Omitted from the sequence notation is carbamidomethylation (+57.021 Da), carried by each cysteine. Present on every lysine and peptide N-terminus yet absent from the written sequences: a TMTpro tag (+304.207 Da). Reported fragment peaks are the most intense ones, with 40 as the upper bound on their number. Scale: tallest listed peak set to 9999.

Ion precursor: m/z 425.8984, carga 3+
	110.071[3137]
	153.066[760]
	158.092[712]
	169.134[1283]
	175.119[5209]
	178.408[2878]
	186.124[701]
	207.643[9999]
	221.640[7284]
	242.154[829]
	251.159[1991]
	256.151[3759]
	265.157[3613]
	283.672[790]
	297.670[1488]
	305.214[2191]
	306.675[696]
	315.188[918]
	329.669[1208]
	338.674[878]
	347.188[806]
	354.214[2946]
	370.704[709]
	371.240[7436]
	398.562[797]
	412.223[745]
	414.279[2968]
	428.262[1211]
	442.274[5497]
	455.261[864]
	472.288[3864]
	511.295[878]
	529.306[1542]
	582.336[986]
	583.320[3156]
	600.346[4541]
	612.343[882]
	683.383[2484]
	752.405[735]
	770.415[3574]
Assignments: 175.119 = y1 +R, 371.240 = y3 +PV, 186.124 = y3++, 472.288 = y4 +T, 600.346 = y5 +Q, 442.274 = b1 +H, 221.640 = b1++, 529.306 = b2 +S, 265.157 = b2++, 338.674 = b3++ +M(+15.99), 158.092 = y1-NH3, 354.214 = y3-NH3, 455.261 = y4-NH3, 582.336 = y5-H2O, 583.320 = y5-NH3, 683.383 = y6-CH4SO, 770.415 = y7-CH4SO, 511.295 = b2-H2O, 256.151 = b2-H2O++, 612.343 = b3-CH4SO, 329.669 = b3-H2O++, 414.279 = a1, 110.071 = Imm-H, 305.214 = whole tag
Best hit: HSM(+15.99)QTPVR - confident, 99%
Cleavages seen: 6 of 7; Species: Homo sapiens; Observed mass: 1274.673 Da; Residues whose order the peaks leave open: P6-V7

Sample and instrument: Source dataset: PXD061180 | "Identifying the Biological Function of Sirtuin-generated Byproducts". Species: Homo sapiens. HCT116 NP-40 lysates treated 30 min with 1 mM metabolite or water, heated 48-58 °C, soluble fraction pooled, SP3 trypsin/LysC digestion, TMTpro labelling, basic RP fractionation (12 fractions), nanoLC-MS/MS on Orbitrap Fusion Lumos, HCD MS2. Experimental condition: strain: HCT116; material: cell lysate; extract: soluble fraction after 48-58 °C heat gradient; multiplexed treatments: water control, O-acetyl-ADP-ribose, ADP-ribose, nicotinamide, NAD, AMP (1 mM each). The peptides result from digestion with trypsin. Setup: Orbitrap Fusion Lumos, HCD.